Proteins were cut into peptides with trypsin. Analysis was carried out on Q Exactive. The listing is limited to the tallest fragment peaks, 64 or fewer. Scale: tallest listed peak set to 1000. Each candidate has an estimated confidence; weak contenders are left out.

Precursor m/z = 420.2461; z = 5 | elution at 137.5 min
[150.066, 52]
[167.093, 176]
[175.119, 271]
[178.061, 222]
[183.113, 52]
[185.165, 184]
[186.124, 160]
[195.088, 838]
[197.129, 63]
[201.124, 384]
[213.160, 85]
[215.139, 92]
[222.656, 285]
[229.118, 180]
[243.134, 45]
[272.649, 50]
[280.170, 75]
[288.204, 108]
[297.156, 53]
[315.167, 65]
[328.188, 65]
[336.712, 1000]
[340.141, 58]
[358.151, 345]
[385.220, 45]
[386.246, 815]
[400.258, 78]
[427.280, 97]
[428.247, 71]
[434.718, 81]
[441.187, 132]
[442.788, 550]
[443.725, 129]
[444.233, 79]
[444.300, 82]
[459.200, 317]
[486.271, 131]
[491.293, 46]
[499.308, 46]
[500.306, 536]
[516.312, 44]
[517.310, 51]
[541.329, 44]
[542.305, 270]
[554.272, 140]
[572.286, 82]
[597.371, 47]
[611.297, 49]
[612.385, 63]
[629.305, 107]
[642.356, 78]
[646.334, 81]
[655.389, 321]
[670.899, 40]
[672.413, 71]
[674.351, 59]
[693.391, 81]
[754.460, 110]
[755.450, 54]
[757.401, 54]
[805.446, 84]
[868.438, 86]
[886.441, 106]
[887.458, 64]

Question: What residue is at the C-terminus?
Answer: Arginine, symbol R.

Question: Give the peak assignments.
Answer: 336.712 [y5++] | 195.088 [b2] | 386.246 [y6++] | 442.788 [y7++] | 500.306 [y8++] | 201.124 [internal-DL-CO] | 358.151 [b3] | 655.389 [y5-NH3] | 459.200 [b4] | 222.656 [y3++] | 175.119 [y1] | 542.305 [y4-NH3] | 185.165 [internal-IV-CO] | 229.118 [internal-DL] | 167.093 [a2] | 186.124 [internal-GK] | 554.272 [b5-H2O] | 441.187 [b4-H2O] | 443.725 [b8++] | 754.460 [y6-NH3] | 288.204 [y2] | 629.305 [b6] | 886.441 [b8] | 427.280 [y3-NH3] | 215.139 [internal-TI] | 868.438 [b8-H2O] | 213.160 [internal-IV] | 572.286 [b5] | 434.718 [b8-H2O++] | 400.258 [internal-TIGK] | 280.170 [y4++] | 672.413 [y5] | 328.188 [internal-IVD] | 315.167 [internal-GKE] | 197.129 [internal-TI-H2O] | 340.141 [b3-H2O] | 757.401 [b7] | 297.156 [internal-GKE-H2O] | 611.297 [b6-H2O] | 597.371 [y10-H2O++] | 491.293 [y8-H2O++] | 243.134 [internal-EI] | 385.220 [internal-LDR] | 670.899 [y11++]

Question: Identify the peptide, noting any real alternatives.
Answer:
1. GHYTIGKEIVDLVLDRIR (0.99)

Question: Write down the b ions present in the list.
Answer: b2, b3, b4, b5, b6, b7 and b8.

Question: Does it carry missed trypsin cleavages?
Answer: Cleavage was missed after K7 and R16, for a total of 2.

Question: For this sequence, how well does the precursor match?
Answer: The expected m/z is 420.2421, making the error +9.5 ppm.

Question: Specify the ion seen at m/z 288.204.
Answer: The peak at m/z 288.204 is assigned to y2, which represents the last 2 residues (IR), charge 1+.